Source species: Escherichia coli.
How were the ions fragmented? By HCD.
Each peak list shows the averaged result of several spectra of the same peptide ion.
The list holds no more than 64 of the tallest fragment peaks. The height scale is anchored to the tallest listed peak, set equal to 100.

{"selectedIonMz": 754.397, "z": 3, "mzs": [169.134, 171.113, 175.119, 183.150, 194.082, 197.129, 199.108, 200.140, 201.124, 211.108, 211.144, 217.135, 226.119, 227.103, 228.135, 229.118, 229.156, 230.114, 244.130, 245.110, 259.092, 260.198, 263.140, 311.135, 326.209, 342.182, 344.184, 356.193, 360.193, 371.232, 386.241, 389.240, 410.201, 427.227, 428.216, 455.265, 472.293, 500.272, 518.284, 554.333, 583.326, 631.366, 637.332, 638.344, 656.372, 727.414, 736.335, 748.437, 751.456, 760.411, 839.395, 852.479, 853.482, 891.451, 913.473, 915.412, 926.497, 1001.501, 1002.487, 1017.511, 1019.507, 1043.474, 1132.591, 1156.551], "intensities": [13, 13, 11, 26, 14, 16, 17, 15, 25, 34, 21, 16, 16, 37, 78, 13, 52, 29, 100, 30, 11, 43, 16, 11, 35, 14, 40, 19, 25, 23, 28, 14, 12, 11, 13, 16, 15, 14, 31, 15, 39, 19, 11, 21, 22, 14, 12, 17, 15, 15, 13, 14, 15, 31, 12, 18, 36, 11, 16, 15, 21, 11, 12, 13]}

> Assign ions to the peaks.
260.198 is y2+, 389.240 is y3+, 518.284 is y4+, 631.366 is y5+, 760.411 is y6+, 891.451 is y7+, 1019.507 is y8+, 1132.591 is y9+, 228.135 is b2+, 356.193 is b3+, 427.227 is b4+, 371.232 is y3-H2O+, 500.272 is y4-H2O+, 1001.501 is y8-H2O+, 1002.487 is y8-NH3+, 211.108 is b2-NH3+, 410.201 is b4-NH3+, 200.140 is a2+

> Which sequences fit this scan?
VQQAID[Methylthio]TITLLQMEIEELK - 0.99

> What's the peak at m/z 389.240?
The signal at m/z 389.240 corresponds to y3+, namely the last 3 residues (ELK), charge 1+.